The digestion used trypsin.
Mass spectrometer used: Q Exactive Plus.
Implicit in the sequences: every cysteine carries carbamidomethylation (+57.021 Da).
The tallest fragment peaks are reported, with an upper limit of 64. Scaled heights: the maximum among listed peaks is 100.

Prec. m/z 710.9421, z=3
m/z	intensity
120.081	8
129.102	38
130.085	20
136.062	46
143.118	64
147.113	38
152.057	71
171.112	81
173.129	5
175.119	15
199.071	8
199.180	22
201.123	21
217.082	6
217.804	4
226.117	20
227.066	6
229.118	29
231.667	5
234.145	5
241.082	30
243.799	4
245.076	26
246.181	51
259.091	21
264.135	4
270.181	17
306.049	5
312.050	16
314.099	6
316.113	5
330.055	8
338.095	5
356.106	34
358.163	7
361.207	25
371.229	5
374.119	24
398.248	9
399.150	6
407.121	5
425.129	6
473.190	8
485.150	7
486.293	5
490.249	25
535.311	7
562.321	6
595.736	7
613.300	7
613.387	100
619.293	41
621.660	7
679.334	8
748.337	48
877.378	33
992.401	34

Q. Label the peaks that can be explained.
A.
- y1, 147.113
- y2, 246.181
- y3, 361.207
- y4, 490.249
- y5, 619.293
- y6, 748.337
- y7, 877.378
- y8, 992.401
- b2, 171.112
- b3, 270.181
- y1-18, 129.102
- y1-17, 130.085
- y10-98(2+), 595.736
- a2, 143.118
- VE-28 internal, 201.123
- ED-28 internal, 217.082
- ED-18 internal, 227.066
- VE internal, 229.118
- EE-18 internal, 241.082
- ED internal, 245.076
- EE internal, 259.091
- EDA internal, 316.113
- EED-18 internal, 356.106
- VEE internal, 358.163
- EED internal, 374.119
- VEED internal, 473.190

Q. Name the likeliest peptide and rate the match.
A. VAVEEDAES(ph)EDEEEEDVK
Match probability: 0.99
Next best: none close

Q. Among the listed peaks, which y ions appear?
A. y1, y2, y3, y4, y5, y6, y7 and y8.

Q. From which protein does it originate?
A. Nucleophosmin (NPM1, P06748), residues 117 to 134.